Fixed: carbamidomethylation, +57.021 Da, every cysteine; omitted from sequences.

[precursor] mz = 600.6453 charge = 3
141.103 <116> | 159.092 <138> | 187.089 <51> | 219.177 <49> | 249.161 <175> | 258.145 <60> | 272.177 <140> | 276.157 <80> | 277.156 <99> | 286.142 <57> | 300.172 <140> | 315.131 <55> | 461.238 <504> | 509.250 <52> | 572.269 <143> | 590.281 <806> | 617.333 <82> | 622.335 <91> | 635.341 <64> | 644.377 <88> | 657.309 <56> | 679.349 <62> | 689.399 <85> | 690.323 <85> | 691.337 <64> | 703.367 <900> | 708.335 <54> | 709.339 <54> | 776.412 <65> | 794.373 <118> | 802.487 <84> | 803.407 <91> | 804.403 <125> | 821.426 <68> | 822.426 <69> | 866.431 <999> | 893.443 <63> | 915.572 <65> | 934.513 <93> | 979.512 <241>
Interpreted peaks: 276.16 [y2]; 461.24 [y4]; 590.28 [y5]; 703.37 [y6]; 866.43 [y7]; 979.51 [y8]; 300.17 [b2]; 708.34 [b6]; 821.43 [b7]; 934.51 [b8]; 258.15 [y2-H2O]; 572.27 [y5-H2O]; 690.32 [b6-H2O]; 803.41 [b7-H2O]; 272.18 [a2]; 249.16 [internal LY-CO]; 277.16 [internal LY]; 315.13 [internal EGQ]; 159.09 [W immonium]; 822.43 [b7 M+1]
Putative IDs:
  LWTGYSLLYLEGQEK	firm, 99%
Theoretical neutral mass: 1798.9142 Da; Share of listed intensity explained: 77%; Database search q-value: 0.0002; From protein: Collagen alpha-4(IV) chain (COL4A4, P53420); Protein positions: 1487-1501; Organism: Homo sapiens; Precursor neutral mass: 1798.914 Da; Residues the ladder does not order: L1-W2, T3-S6, G12-Q13, E14-K15

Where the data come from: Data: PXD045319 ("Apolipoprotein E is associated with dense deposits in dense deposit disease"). Organism(s): Homo sapiens. Experimental condition: material: laser-microdissected glomeruli (FFPE kidney biopsy); clinical group: C3 glomerulonephritis. Enzymatic digestion was performed using trypsin.